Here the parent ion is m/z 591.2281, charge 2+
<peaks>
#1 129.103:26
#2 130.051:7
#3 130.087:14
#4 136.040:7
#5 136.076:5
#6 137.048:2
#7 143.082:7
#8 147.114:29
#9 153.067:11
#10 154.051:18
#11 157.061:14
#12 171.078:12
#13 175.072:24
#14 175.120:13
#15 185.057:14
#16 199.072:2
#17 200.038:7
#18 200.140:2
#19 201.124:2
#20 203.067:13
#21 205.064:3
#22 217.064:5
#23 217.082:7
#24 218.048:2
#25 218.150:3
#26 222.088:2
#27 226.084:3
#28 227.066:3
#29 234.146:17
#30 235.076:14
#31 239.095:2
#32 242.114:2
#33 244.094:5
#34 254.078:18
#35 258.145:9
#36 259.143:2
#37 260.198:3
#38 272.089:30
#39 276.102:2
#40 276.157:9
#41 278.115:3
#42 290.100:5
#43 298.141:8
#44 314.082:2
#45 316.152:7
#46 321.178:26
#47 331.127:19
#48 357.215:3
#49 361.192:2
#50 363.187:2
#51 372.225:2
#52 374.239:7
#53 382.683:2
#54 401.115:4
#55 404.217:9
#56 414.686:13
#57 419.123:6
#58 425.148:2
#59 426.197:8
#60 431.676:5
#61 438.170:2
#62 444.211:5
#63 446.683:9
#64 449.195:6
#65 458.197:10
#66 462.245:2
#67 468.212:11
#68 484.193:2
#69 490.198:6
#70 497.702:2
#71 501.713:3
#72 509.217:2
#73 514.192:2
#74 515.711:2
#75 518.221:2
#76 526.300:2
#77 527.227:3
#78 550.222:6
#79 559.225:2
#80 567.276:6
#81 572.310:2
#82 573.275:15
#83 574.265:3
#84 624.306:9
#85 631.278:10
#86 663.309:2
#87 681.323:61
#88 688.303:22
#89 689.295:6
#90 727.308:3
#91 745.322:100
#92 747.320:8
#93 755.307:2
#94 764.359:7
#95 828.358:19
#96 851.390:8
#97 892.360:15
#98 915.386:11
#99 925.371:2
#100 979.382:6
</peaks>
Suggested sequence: DSSM[Oxidation]GGYM[Oxidation]SSK, near certain
Modified residues: oxidation on M4 and oxidation on M8
Formula: C45H72N12O21S2
Monoisotopic mass: 1180.4376 Da
Matched intensity: 62%
Bonds covered: 9 of 10
Observed mass: 1180.442 Da
Order not fixed by the main ion series: D1-S2
Assigned peaks: 129.103: y1-18, 130.087: y1-17, 136.076: Imm-Y, 147.114: y1, 175.072: a2, 185.057: b2-18, 203.067: b2, 205.064: int M[Oxidation]G, 217.064: int SM[Oxidation]-18, 234.146: y2, 235.076: int SM[Oxidation], 272.089: b3-18, 278.115: int GGY, 290.100: b3, 321.178: y3, 404.217: y4-64, 414.686: y8-64^2+, 419.123: b4-18, 425.148: int M[Oxidation]GGY, 438.170: y8-17^2+, 446.683: y8^2+, 458.197: y9-64^2+, 468.212: y4, 490.198: y9^2+, 567.276: y5-64, 624.306: y6-64, 631.278: y5, 681.323: y7-64, 688.303: y6, 727.308: y7-18, 745.322: y7, 828.358: y8-64, 892.360: y8, 915.386: y9-64, 979.382: y9

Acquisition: Sample source (organism): Arabidopsis thaliana. The sample: strain: Col-0; genotype: wild type; material: seedlings (cotyledons); treatment: lincomycin; time: 6 days after sowing; extract: soluble protein fraction. The proteins had been digested by trypsin. These spectra were measured on Q Exactive.